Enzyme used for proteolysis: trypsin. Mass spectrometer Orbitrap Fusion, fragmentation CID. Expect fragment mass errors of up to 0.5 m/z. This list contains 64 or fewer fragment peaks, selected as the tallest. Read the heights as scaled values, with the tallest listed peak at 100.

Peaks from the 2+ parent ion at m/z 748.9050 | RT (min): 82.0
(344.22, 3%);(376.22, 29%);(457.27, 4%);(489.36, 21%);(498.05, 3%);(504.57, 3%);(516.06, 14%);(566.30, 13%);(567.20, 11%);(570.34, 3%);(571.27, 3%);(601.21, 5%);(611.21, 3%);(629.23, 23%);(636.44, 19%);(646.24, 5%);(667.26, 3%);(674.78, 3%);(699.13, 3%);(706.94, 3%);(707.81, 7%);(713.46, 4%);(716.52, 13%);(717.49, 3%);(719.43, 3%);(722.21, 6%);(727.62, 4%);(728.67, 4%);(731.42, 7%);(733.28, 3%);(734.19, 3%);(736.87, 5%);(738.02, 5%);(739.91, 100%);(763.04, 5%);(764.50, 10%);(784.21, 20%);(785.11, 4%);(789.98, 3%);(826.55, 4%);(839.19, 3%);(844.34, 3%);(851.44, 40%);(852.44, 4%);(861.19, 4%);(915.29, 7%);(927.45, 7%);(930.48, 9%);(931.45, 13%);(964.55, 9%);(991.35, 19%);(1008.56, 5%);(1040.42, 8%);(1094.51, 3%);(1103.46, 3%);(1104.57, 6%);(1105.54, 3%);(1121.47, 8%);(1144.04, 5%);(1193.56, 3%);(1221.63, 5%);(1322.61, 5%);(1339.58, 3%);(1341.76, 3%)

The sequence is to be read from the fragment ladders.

From precursor m/z 748.9050 and charge 2+, the neutral mass comes to 1495.795 Da.

y series | from C-terminus | start H2O + H+ (19.018):
y1 376.22: +357.20 = K(+229.16)
y2 489.36: +113.14 = L/I
y3 636.44: +147.08 = F
y4 764.50: +128.06 = Q
y5 851.44: +86.94 = S
y6 964.55: +113.11 = L/I
y8 1221.63: +257.08 = maybe A + W, or C(+57.02) + P, or E + Q, or R + T; order not shown
Interval from the last y ion to the full peptide (MH+): 275.17 = maybe C(+57.02) + D, or F + Q, or M(+15.99) + Q; order not shown

For the b series, read from the N-terminus and start from a proton (1.007):
b(n) 646.24: +645.23 = an unresolved gap
b(n) 733.28: +87.04 = S
b(n) 861.19: +127.91 = Q
b(n) 1121.47: +260.28 = maybe E + M, or F + L/I, or L/I + M(+15.99), or P + Y; order not shown
Beyond the last b ion, up to the whole peptide (MH+, less water): 357.32 = K(+229.16)

Together the steps give [275.17][257.08]LSQFLK[TMT6plex], with each open stretch written as its mass. Mass does not tell L from I, so L stands for either.

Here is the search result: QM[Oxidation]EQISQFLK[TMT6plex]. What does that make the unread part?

QM[Oxidation] weighs 275.094, for the gap of 275.17.
EQ weighs 257.101, for the gap of 257.08.
The peptide's calculated mass is 1495.791 Da.

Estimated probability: 0.99
Annotation:
376.22	y1
489.36	y2
516.06	b4-NH3
629.23	b5-NH3
636.44	y3
646.24	b5
733.28	b6
739.91	precursor-H2O++
764.50	y4
844.34	b7-NH3
851.44	y5
852.44	y5 iso1
861.19	b7
964.55	y6
991.35	b8-NH3
1103.46	b9-H2O
1121.47	b9
1221.63	y8